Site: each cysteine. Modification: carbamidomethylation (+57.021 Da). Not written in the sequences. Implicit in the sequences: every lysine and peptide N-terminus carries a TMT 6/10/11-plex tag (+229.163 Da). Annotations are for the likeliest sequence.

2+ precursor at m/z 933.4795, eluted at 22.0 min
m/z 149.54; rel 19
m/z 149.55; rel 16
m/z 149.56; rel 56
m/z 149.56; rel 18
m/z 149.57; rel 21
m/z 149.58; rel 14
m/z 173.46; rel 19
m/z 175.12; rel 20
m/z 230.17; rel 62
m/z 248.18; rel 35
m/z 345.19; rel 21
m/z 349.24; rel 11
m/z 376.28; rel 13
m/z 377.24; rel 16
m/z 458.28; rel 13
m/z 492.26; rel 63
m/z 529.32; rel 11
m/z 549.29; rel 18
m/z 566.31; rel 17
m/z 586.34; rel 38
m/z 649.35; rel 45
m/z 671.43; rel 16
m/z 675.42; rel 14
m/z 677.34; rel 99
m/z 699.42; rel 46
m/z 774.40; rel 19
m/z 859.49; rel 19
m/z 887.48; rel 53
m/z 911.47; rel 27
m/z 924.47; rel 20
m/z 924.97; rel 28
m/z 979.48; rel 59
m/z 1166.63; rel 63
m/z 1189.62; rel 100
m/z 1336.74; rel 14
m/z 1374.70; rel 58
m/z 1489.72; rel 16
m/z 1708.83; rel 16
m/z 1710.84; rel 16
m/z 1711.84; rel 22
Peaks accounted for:
- y1, 175.12
- y9, 979.48
- y11, 1189.62
- y13, 1374.70
- y14, 1489.72
- b1, 377.24
- b2, 492.26
- b3, 549.29
- b4, 677.34
- b5, 774.40
- b6, 887.48
- a1, 349.24
- a4, 649.35
- a6, 859.49
- parent-H2O^2+, 924.47
- parent-NH3^2+, 924.97
- intact tag, 230.17
Putative peptide: FDGQPLPTYTGPTSR - 0.99
Molecular formula: C81[13C]4H129N20[15N]O26
Monoisotopic mass: 1864.9522 Da
Precursor error: -4.2 ppm
Matched intensity: 56%
Bonds covered: 7 of 14
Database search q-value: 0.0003
Stretches of unproven order: P7-S14
Probably co-isolated: DLAGLPGGQGSQVLPAR (2+, m/z 933.02): b2 458.28, b3 529.32, b4 586.34, b5 699.42, y12 1166.63

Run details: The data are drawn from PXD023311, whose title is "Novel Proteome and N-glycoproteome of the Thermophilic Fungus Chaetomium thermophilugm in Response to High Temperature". Sample from Thermochaetoides thermophila. Conditions of this sample: strain: CGMCC 3.17990; material: mycelium; medium: CCM medium; time: 3 days growth; temperature: 30, 50 and 55 °C mixed in one TMT set; fraction: 11. The protein sample was treated with trypsin for digestion. Setup: Q Exactive Plus, HCD.